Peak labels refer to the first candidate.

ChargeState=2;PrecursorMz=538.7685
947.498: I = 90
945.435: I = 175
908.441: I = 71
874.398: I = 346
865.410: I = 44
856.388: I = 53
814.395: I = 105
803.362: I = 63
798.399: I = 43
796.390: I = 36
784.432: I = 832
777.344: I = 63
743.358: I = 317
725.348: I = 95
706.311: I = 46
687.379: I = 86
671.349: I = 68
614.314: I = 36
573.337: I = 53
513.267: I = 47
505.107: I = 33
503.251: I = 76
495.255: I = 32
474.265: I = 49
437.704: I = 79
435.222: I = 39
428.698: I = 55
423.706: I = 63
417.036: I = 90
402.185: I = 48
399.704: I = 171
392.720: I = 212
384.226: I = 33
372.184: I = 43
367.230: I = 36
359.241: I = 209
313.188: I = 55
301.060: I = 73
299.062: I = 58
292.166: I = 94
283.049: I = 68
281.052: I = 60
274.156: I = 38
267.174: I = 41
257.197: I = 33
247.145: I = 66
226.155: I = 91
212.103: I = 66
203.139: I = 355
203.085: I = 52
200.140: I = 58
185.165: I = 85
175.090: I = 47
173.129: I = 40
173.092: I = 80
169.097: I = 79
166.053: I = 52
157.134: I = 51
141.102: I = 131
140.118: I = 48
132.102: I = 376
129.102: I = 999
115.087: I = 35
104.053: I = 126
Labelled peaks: y1 +L = 132.102, y2 +A = 203.139, y8 = 908.441, y9++ +P = 503.251, b2 +AP = 169.097, b4 +SK = 384.226, b5 +E = 513.267, b6 +T = 614.314, b7 +E = 743.358, b7++ = 372.184, b8 +M = 874.398, b8++ = 437.704, b9 +A = 945.435, b5-H2O = 495.255, b7-H2O = 725.348, b8-H2O = 856.388, b8-H2O++ = 428.698, a2 = 141.102, int(PSK) = 313.188, immonium M = 104.053
Plausible peptides: {"APSKETEMAL": "99%"}
Error: +0.5 ppm | Matched intensity: 35% | Backbone bonds with an ion: 8 of 9 | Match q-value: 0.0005 | Source protein: Microtubule-associated protein 4 (MAP4, P27816) | Location: 251-260 | Neutral mass: 1075.522 Da | Order not shown by the fragments: S3-K4
Likely interfering peptide: KYPNVDARL [z=2] - b2 = 292.166, y3 = 359.241, y4 = 474.265, y5 = 573.337, y6 = 687.379, y7 = 784.432, y8 = 947.498

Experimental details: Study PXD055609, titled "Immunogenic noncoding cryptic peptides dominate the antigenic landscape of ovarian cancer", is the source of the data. The origin of the sample is Homo sapiens. Experimental condition: clinical group: metastatic ovarian cancer; extract: HLA class I immunopeptidome. Protease treatment was omitted before the peptides were measured. The instrument in this experiment was Orbitrap Eclipse; ions were fragmented by HCD.